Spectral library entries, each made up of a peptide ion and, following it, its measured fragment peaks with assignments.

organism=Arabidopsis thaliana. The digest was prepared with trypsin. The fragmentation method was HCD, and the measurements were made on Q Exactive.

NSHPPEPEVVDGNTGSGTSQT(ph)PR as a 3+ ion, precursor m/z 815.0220
175.119 10 y1
215.103 7 int VD
216.098 7 int NT
226.248 19
227.102 9 int PE
272.172 100 y2
287.099 6 int DGN
291.120 4
304.162 6
321.131 10 b3-18
324.156 5 int PPE
326.172 7 int PEV
339.141 24 b3
355.208 9 y3-98
388.146 7 int DGNT
436.189 5
444.696 14 b8^2
453.186 12 y3
476.700 4 y9-18^2
480.231 9
485.717 10 b9-17^2
494.230 27 b9^2
527.220 11 y10-18^2
536.224 10 y10^2
543.763 12 b10^2
550.252 5 int PPEPE
562.246 8
570.300 5 y5-98
581.244 5 y4
601.278 9 b11^2
613.252 6 y12-17^2
621.762 6 y12^2
629.788 8 b12^2
649.319 8 int PPEPEV
662.290 27 b6
668.276 28 y5
670.267 7 y13-18^2
677.274 14
686.810 10 b13^2
715.327 6
718.183 5
720.306 6
728.380 12
728.821 16
737.334 38 b14^2
748.831 6
756.839 7 b15-18^2
757.338 12 b15-17^2
765.846 7 b15^2
769.325 17 y6
776.356 6
781.702 8
782.291 8
782.646 10
791.846 6
796.358 8
797.016 5
797.337 8
800.357 6 b16-18^2
800.850 11 b16-17^2
803.016 16
806.314 24
808.335 13 y7-18
809.020 41 prec-18^3
809.350 75 prec-18^3 iso1
826.346 46 y7
863.415 9
872.424 22 y9-98
888.385 48 b8
913.377 37 y8
934.898 5
935.360 17
952.390 12 y9-18
970.399 88 y9
973.469 9 y10-98
987.452 71 b9
995.467 6
995.952 6
1006.396 9
1035.446 8
1037.956 4
1043.963 9 y20-18^2
1044.456 15 y20-17^2
1052.966 5 y20^2
1053.439 7 y10-18
1071.446 27 y10
1086.521 34 b10
1121.417 8
1135.535 5
1185.501 5
1201.548 21 b11
1225.494 6 y12-17
1242.515 14 y12
1251.473 4
1258.570 14 b12
1339.531 6 y13-18
1340.518 10 y13-17
1357.534 19 y13
1372.615 17 b13
1456.615 7 y14
Probability: 99%

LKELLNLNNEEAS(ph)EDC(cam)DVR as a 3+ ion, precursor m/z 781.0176
169.097 11
171.077 13
175.119 13 y1
188.103 34
200.139 5
216.098 34
226.155 6
226.248 100
228.135 6
242.186 6 b2
244.165 57
274.187 36 y2
302.097 5
319.162 7
357.248 5
371.230 14 b3
389.213 7 y3
467.190 15 y8-98^2
484.315 12 b4
526.807 8 b9^2
531.711 5 y9-98^2
549.246 14 y4
558.281 9
564.306 5
581.326 5
587.226 7
591.332 9 b10^2
597.399 14 b5
615.428 5
638.685 7
643.376 9
647.632 9
647.849 5
647.967 12
655.852 8 b11^2
664.270 20 y5
670.297 5
671.005 10
677.007 7
677.340 13
680.291 21
694.413 7 b6-17
701.344 6
709.668 18
709.998 46
711.440 8 b6
715.362 6
724.069 5
730.409 26
737.016 8
742.358 5
742.695 16
743.020 19
743.680 9
746.418 6
748.358 29 prec-98^3
749.026 33
759.260 8 y12^2
764.350 7
769.697 5
775.369 5
775.693 21
793.315 9 y6
824.520 10 b7
843.494 11
862.335 25 y7-98
872.829 6 y14^2
882.466 6
898.534 6
899.525 6
901.430 26
913.942 5
931.461 11
933.372 47 y8-98
938.569 8 b8
943.467 6
960.316 17 y7
966.512 5
966.999 5
971.449 6
980.455 16
997.502 5
1000.510 6
1006.503 11
1014.513 19
1015.499 29
1019.934 8
1031.349 10 y8
1044.405 6
1062.412 20 y9-98
1063.999 26
1064.498 39
1127.601 9
1142.386 10 y9-18
1145.240 7
1225.591 5
1310.701 9 b11
1483.723 5
2212.635 6
2341.136 5
Probability: 99%

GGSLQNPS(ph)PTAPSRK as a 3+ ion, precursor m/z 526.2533
155.118 15
156.077 9
157.061 9
173.128 45 int SL-28
174.087 16 a3
183.113 10 int SL-18
184.072 13 b3-18
201.124 17 int SL
202.082 51 b3
212.103 6 int NP
213.123 15
225.098 10
226.083 12
226.248 60
242.150 21 int LQ
243.109 23 int QN
244.152 25 y4^2
265.058 7 int PS(ph)
269.161 45
279.671 11 y5^2
281.125 10
287.171 31 a4
297.156 39 b4-18
304.151 8
311.173 6 int SLQ-18
315.166 20 b4
329.182 7 int SLQ
332.193 6
356.192 6 int LQN
360.693 6
369.715 8 y7-18^2
371.677 5
378.721 38 y7^2
380.192 7
388.876 8
408.188 8
413.233 42 y8-98^2
425.214 16 b5-18
426.571 13
427.230 75
429.671 17
443.224 14 b5
449.577 30
455.580 15
459.229 7 y12^3
461.758 100 y9-98^2
462.221 20 y8^2
467.499 16
468.587 17
472.916 8
473.747 8
476.735 41
478.003 21
478.254 8
481.589 10
482.240 10
482.505 6
486.910 8
487.252 6
487.298 71 y4
487.549 7
487.592 94
493.594 29 prec-98^3
501.748 8
502.244 12
502.498 44
510.267 10
510.746 70 y9^2
514.577 7
518.780 97 y10-98^2
519.903 7
520.251 13 prec-18^3
520.586 18 prec-18^3 iso1
557.269 8 b6
558.335 34 y5
559.260 9 y10-17^2
559.754 8
565.293 10
567.768 63 y10^2
573.805 35
574.297 91
582.809 67 y11-98^2
588.295 11
589.287 8
614.280 9
622.790 29 y11-18^2
623.286 62 y11-17^2
631.797 30 y11^2
639.352 38 y12-98^2
659.384 18 y6
682.866 19 y13-98^2
688.340 22 y12^2
720.378 11
731.856 14 y13^2
756.437 46 y7
839.413 6
853.454 39
922.507 46 y9-98
1020.490 13 y9
1145.304 6
Probability: 99%

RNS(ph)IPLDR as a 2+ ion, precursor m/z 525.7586
110.072 3
112.087 2 immonium R-17
115.087 2
129.102 12
130.086 2
136.076 2
147.113 3
148.061 2
157.109 1 y1-18
158.093 2 y1-17
159.076 2
175.119 13 y1
186.124 2
187.071 3
187.107 1
197.103 1
201.122 1
204.134 5
217.081 2
226.118 1
226.245 26
226.260 3
236.136 1
259.091 1
260.439 1
264.188 1
271.151 2 b2
273.120 1 y2-17
290.147 2 y2
332.181 2
332.645 1
340.173 5 b3-98
345.169 1
363.177 2
365.193 1
373.705 2
381.171 10
386.215 2
392.529 4
400.230 1
421.884 1
431.721 1
445.697 1
446.043 1
452.460 3
453.257 11 b4-98
453.914 1
460.228 2
467.765 7
468.258 10
471.269 2
476.725 3
476.770 100 prec-98^2
476.815 3
476.956 1
477.205 2
481.255 3
485.285 2
485.774 18
487.891 2
497.281 1
499.260 6
500.284 13 y4
501.452 1
502.189 1
503.281 2
516.752 2 prec-18^2
517.245 4 prec-17^2
518.950 2
519.283 2
566.304 3
584.352 2
602.287 3
612.344 6
613.356 7
618.308 4
648.347 4
664.284 2
666.808 3
682.388 3 y6-98
688.150 2
711.416 2
712.422 3
723.379 2
747.408 2
777.392 3
778.421 5 b7-98
796.433 3 y7-98
806.410 1
815.369 4
826.438 2
827.444 3
861.430 3
862.434 5
864.422 3
876.400 2 b7
960.500 1
961.505 2
Probability: 99%